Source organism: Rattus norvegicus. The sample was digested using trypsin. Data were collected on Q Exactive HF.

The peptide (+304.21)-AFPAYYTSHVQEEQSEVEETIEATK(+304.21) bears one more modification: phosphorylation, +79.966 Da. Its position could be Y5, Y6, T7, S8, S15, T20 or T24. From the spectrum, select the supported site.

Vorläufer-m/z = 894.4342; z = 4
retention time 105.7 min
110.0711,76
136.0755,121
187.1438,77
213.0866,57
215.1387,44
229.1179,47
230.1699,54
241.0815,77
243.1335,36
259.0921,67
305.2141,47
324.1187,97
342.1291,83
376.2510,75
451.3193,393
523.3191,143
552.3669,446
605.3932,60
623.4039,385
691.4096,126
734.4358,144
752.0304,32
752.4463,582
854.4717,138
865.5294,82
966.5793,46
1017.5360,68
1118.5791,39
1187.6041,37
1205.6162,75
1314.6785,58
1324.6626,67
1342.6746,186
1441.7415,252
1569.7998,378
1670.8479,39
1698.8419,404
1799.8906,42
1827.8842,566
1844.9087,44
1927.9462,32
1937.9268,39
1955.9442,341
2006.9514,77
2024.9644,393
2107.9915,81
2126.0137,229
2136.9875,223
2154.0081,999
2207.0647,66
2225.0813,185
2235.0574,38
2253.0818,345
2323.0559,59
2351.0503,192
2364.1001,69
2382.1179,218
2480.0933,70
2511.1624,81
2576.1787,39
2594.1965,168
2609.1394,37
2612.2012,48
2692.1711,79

y6 at 966.5793, b17 at 2351.0503 and b18 at 2480.0933 can be explained by S15 but not by T20. The modification must be on S15, not on S8, to fit b11 at 1569.7998, b12 at 1698.8419 and b13 at 1827.8842. Putting the modification on S15 matches b11 at 1569.7998, b12 at 1698.8419 and b13 at 1827.8842; putting it on T7 does not. The modification lies on S15, hence (+304.21)-AFPAYYTSHVQEEQS(+79.97)EVEETIEATK(+304.21).

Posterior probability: 0.99
Peak annotations: b16-H3PO4 = 2154.0081, y4 = 752.4463, b13 = 1827.8842, y2 = 552.3669, b12 = 1698.8419, y1 = 451.3193, b15-H3PO4 = 2024.9644, y3 = 623.4039, b11 = 1569.7998, b17-H3PO4 = 2253.0818, b14 = 1955.9442, b10 = 1441.7415, b18-H3PO4 = 2382.1179, b17 = 2351.0503, b9 = 1342.6746, y4-H2O = 734.4358, b2 = 523.3191, b5 = 854.4717, b4 = 691.4096, Y immonium = 136.0755, y5 = 865.5294, b19-H3PO4 = 2511.1624, b20-H2O = 2692.1711, int. TI-CO = 187.1438, int. EE-H2O = 241.0815, H immonium = 110.0711, b1 = 376.2510, b8 = 1205.6162, b18 = 2480.0933, b6 = 1017.5360, int. EE = 259.0921, b9-H2O = 1324.6626, y3-H2O = 605.3932, a17 = 2323.0559, a9 = 1314.6785, b20-H3PO4 = 2612.2012, intact tag = 305.2141, int. EV = 229.1179, y6 = 966.5793, int. TI = 215.1387, a13 = 1799.8906, b14-H2O = 1937.9268, b7 = 1118.5791, a12 = 1670.8479, b8-H2O = 1187.6041, b19 = 2609.1394, int. IE = 243.1335, a14 = 1927.9462